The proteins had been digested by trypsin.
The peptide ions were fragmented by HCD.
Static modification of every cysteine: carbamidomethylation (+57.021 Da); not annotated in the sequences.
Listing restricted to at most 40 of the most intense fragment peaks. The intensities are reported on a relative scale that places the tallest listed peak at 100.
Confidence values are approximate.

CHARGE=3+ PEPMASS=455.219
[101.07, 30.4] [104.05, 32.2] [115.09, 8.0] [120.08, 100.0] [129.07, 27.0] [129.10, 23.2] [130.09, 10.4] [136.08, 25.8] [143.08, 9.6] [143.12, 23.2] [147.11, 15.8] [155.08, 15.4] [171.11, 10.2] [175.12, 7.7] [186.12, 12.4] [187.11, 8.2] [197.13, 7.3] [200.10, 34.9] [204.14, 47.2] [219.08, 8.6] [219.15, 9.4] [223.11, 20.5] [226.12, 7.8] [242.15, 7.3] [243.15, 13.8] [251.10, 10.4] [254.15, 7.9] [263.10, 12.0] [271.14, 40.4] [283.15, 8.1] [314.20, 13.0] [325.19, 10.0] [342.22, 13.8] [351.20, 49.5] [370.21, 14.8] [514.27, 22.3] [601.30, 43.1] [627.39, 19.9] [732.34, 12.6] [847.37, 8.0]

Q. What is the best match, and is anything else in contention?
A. {"GAAAVFDMSYFGK": "confident"}

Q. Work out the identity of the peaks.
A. 120.08 [imm(F)], 351.20 [y3], 204.14 [y2], 601.30 [y5], 271.14 [b4], 200.10 [b3], 104.05 [imm(M)], 101.07 [a2], 129.07 [b2], 136.08 [imm(Y)], 129.10 [y1-18], 143.12 [int AV-28], 514.27 [y4], 223.11 [int SY-28], 147.11 [y1], 370.21 [b5], 243.15 [a4], 342.22 [a5], 732.34 [y6], 186.12 [y2-18], 263.10 [int FD], 130.09 [y1-17], 251.10 [int SY], 171.11 [int AV], 143.08 [int AA], 219.08 [int MS], 187.11 [y2-17], 115.09 [int AA-28], 847.37 [y7], 242.15 [int AAV]